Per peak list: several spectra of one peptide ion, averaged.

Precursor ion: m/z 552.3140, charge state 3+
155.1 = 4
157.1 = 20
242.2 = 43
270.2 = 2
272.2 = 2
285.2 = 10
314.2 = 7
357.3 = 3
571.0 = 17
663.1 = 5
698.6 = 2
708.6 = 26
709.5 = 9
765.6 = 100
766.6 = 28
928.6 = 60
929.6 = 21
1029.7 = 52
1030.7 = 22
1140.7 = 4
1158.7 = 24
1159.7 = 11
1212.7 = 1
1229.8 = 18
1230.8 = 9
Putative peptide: GLAALAETYGGLLHLR
Probability correct: 0.99
Calculated mass: 1653.9202 Da; Backbone bonds with an ion: 7 of 15; Order not shown by the fragments: G1-A3, A4-L5, G11-R16
Annotation:
157.1  y_1-H2O or b_4²⁺
242.2  b_3
270.2  y_2-H2O
285.2  a_4
571.0  y_10-H2O²⁺
663.1  y_12-H2O²⁺
698.6  y_13-H2O²⁺
708.6  y_6
709.5  y_6 M+1
765.6  y_7
766.6  y_7 M+1
928.6  y_8
1029.7  y_9
1030.7  y_9 M+1
1140.7  y_10-H2O
1158.7  y_10
1159.7  y_10 M+1
1229.8  y_11

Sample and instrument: The material is from Zea mays. The method of fragmentation was HCD. Fragments were measured at unit resolution, so match them within 0.5 m/z.